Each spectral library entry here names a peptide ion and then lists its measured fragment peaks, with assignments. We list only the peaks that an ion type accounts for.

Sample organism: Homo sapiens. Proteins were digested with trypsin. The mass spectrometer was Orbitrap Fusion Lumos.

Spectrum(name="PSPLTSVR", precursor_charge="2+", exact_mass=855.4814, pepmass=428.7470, mz_array=[759.433, 672.403, 575.351, 462.267, 380.220, 361.221, 336.705, 327.700, 185.091, 175.118, 167.080, 158.091, 157.096], intensity_array=[40, 100, 29, 53, 7, 6, 37, 6, 28, 24, 5, 5, 42], label=["y7", "y6", "y5", "y4", "y7 2+", "y3", "y6 2+", "y6-H2O 2+", "b2", "y1", "b2-H2O", "y1-NH3", "a2"])
Estimated confidence: 99%

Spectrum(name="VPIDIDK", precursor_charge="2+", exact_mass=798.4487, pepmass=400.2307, mz_array=[700.387, 603.334, 554.281, 490.250, 457.230, 439.253, 375.225, 350.697, 326.171, 262.139, 229.118, 211.143, 197.128, 183.149, 169.133, 147.112, 130.086, 129.102, 86.096], intensity_array=[57, 62, 19, 63, 6, 10, 21, 100, 42, 25, 11, 16, 12, 54, 11, 29, 19, 23, 34], label=["y6", "y5", "int PIDID", "y4", "int IDID", "int PIDI", "y3", "y6 2+", "int PID", "y2", "int ID", "int PI", "b2", "int PI-CO", "a2", "y1", "y1-NH3", "y1-H2O", "imm(L/I)"])
Estimated confidence: 99%